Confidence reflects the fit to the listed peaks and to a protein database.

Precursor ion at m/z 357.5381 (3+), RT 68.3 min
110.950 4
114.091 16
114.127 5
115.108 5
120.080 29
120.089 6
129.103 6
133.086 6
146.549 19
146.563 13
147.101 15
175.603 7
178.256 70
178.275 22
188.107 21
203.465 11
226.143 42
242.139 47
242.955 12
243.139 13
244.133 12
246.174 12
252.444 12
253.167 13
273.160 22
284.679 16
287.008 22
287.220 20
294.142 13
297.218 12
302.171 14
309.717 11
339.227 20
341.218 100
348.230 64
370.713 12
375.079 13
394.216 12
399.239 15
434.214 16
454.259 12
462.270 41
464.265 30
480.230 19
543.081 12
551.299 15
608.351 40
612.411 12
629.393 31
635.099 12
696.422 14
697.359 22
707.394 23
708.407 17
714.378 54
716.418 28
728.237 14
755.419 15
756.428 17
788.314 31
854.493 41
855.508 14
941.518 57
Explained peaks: 462.27 = y8²⁺; 464.27 = z4; 551.30 = z5; 707.39 = z6; 454.26 = z8²⁺; 608.35 = c5; 755.42 = c6; 854.49 = c7; 941.52 = c8; 129.10 = y1-H2O; 708.41 = z6+H; 244.13 = b4-NH3²⁺; 120.08 = immonium F
Interpretation: FSIRSFVSK
Confidence: 0.99
PTMs: none
Elemental formula: C50H79N13O13
Calculated mass: 1069.5920 Da
Mass error: +0.4 ppm
Matched intensity: 25%
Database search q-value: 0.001
From protein: Trafficking protein particle complex subunit 1 (TRAPPC1, Q9Y5R8)
Residues: 43-51
Organism: Homo sapiens
Order not fixed by the main ion series: S2-I3

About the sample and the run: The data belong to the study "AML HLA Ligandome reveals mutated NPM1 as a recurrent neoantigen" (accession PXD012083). Sample source (organism): Homo sapiens. Recorded for this sample: clinical group: acute myeloid leukemia; extract: HLA-bound peptides (immunoprecipitation). Digestion: none; peptides measured without protease treatment. Fragmentation method: EThcD.